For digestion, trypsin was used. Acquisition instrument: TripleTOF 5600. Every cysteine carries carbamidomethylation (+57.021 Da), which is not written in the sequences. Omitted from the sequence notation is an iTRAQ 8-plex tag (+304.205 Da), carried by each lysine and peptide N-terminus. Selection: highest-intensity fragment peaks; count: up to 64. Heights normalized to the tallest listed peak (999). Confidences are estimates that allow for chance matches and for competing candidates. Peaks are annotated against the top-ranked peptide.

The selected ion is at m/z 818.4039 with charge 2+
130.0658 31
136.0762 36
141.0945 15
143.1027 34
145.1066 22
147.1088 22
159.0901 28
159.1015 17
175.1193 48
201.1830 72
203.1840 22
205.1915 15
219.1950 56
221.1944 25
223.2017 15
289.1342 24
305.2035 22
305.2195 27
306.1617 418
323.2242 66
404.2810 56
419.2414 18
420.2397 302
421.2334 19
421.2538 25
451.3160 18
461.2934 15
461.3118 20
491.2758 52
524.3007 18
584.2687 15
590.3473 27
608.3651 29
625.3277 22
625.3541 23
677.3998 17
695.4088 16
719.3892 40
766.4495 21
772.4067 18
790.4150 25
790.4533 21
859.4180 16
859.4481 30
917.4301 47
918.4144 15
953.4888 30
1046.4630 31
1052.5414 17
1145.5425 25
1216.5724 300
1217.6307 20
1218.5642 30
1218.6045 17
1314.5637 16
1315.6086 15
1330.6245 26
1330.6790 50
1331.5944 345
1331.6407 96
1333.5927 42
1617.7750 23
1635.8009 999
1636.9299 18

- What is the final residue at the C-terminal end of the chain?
  Arginine, symbol R.

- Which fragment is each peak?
  175.1193	y1 +R
306.1617	y2 +M
917.4301	y7
1046.4630	y8 +E
1145.5425	y9 +V
1216.5724	y10 +A
420.2397	b1 +N(deam)
491.2758	b2 +A
590.3473	b3 +V
719.3892	b4 +E
790.4150	b5 +A
953.4888	b6 +Y
1052.5414	b7 +V
1330.6245	b9 +YD
289.1342	y2-NH3
772.4067	b5-H2O
1635.8009	prec
136.0762	imm(Y)

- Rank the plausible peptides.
  N(deam)AVEAYVYDMR, firm

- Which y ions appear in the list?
  y1, y2, y7, y8, y9 and y10.

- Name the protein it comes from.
  Uncharacterized protein (Ahy_A07g037359, A0A445CIH8), residues 634 to 644.